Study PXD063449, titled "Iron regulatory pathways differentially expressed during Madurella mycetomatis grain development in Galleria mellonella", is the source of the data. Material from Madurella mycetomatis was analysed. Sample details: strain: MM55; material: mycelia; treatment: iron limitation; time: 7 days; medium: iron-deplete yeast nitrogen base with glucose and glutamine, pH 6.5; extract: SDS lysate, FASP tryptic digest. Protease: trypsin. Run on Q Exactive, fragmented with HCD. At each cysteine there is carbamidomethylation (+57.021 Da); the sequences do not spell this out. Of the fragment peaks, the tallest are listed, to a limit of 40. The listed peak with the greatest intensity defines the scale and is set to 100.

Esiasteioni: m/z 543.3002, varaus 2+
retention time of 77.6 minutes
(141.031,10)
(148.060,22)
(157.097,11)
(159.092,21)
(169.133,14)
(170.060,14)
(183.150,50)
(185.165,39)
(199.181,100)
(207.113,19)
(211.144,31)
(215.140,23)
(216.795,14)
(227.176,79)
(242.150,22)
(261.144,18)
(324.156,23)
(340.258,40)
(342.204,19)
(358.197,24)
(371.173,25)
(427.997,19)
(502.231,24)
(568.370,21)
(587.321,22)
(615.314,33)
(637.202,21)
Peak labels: [(148.060, "y1"), (183.150, "internal-PL-CO"), (199.181, "a2"), (211.144, "internal-PL"), (227.176, "b2"), (261.144, "y2"), (340.258, "b3"), (342.204, "internal-LLD"), (358.197, "y3"), (371.173, "internal-CPL"), (502.231, "internal-LLDC"), (568.370, "b5")]
Peptide: IILLDCPLE 99%
PTMs: only the fixed ones
Molecular formula: C49H84N10O15S
Theoretical neutral mass: 1084.5838 Da
Explained intensity: 60%
Backbone bonds with an ion: 6 of 8
From protein: T-complex protein 1 subunit gamma (MMYC01_209665, A0A175VQT4)
Position in protein: 238-246
Taxon: Madurella mycetomatis
Precursor neutral mass: 1084.586 Da
Peptide ends: one end was not made by the enzyme